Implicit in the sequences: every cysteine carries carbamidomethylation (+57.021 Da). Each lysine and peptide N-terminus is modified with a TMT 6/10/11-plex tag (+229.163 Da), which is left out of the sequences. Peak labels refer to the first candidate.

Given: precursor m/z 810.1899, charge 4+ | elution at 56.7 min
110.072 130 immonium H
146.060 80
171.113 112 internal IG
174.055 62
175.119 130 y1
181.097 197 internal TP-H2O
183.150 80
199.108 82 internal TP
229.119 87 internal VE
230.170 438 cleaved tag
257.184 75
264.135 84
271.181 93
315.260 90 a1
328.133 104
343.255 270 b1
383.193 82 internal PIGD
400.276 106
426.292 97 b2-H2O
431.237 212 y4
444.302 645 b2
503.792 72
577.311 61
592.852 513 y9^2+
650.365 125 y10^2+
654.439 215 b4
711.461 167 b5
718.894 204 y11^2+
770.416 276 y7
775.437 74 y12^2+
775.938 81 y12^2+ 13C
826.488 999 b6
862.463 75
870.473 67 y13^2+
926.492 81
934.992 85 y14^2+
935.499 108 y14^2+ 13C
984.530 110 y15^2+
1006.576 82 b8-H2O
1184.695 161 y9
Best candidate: LTPIGDPTM(ox)VVEW(kyn)LHDGKPLEAANR (85%)
PTMs: oxidation on M9 and oxidation to kynurenine on W13 | Chemical formula: C138[13C]8H235N35[15N]2O43S | Explained intensity: 86% | Bonds covered: 15 of 24 | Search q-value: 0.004 | Protein's organism: Mus musculus | Neutral mass: 3236.730 Da

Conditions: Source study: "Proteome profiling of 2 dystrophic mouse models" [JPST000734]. The sample comes from Mus musculus. Sample details: strain: C57BL/6 background; material: tibialis anterior muscle; health: mixed: healthy and Duchenne muscular dystrophy models; time: 16 weeks of age; multiplexed genotypes: wild type, mdx, mdx52 (3 mice each); fraction: IEF fraction 62. Proteins were proteolysed with trypsin. Spectra were recorded on Q Exactive using HCD fragmentation.